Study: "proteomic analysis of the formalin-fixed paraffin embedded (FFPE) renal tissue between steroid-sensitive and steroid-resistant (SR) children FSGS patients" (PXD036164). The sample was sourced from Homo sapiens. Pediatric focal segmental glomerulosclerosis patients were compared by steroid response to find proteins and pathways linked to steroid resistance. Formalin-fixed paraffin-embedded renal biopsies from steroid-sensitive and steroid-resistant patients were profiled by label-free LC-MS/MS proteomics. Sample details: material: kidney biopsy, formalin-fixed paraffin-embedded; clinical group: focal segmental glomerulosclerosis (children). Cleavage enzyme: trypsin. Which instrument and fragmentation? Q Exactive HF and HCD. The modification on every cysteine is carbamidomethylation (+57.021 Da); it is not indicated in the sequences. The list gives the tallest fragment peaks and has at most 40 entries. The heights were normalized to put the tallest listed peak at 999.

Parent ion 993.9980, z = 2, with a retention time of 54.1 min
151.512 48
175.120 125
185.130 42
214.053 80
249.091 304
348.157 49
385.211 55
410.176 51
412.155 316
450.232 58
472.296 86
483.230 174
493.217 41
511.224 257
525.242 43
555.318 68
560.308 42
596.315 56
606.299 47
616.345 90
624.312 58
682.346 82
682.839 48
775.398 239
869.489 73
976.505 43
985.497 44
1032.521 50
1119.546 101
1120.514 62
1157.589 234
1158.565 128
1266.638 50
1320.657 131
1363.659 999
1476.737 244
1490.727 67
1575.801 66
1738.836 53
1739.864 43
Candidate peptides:
  TM(ox)YVLPFSM(diox)GPVGSPLSR	90%
Mods: oxidation on M2 and dioxidation on M9
Calculated monoisotopic mass: 1985.9591 Da
Mass error: +11.3 ppm
Backbone bonds with an ion: 11 of 17
Measured neutral mass: 1985.981 Da
Peaks accounted for:
ion	m/z
y_1	175.120
y_4	472.296
y_6	616.345
y_9	869.489
y_10	1032.521
y_11	1119.546
y_12	1266.638
y_13	1363.659
y_13++	682.346
y_14	1476.737
y_15	1575.801
b_2	249.091
b_3	412.155
b_4	511.224
b_5	624.312
b_3-CH4SO	348.157
b_4-H2O	493.217
b_5-CH4SO	560.308
b_5-H2O	606.299
a_4	483.230
a_5	596.315
int. SPLS	385.211
int. M(ox)YV	410.176